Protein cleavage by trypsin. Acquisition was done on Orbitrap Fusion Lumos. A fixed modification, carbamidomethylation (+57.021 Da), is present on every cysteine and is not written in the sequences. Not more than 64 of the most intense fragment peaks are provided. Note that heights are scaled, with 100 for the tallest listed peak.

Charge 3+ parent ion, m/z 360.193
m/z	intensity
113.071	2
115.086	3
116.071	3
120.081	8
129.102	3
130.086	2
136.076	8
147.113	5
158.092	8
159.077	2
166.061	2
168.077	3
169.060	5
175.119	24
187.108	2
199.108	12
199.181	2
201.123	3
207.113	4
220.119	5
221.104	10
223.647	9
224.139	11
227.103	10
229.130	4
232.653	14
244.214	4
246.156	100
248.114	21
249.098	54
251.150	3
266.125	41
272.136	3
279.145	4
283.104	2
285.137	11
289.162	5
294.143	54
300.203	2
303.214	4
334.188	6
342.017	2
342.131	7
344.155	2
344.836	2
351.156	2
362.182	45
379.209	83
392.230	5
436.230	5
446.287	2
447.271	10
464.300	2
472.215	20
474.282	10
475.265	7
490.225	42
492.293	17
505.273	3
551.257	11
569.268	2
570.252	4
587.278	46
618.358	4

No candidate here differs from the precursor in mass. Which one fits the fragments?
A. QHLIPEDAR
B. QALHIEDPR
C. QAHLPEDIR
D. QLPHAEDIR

Answer: A
Matched b and y fragment ions: 8 for A, 1 for B, 1 for C and 1 for D.

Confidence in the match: high, 99%
Labelled peaks: 158.092 y1-NH3; 175.119 y1; 199.108 internal PE-CO; 227.103 internal PE; 229.130 y2-NH3; 246.156 y2; 248.114 b2-H2O; 249.098 b2-NH3; 251.150 internal HL; 266.125 b2; 285.137 y5-H2O²⁺; 294.143 y5²⁺; 342.131 internal PED; 344.155 y3-NH3; 362.182 b3-NH3; 379.209 b3; 464.300 a4; 472.215 y4-H2O; 474.282 b4-H2O; 475.265 b4-NH3; 490.225 y4; 492.293 b4; 569.268 y5-H2O; 570.252 y5-NH3; 587.278 y5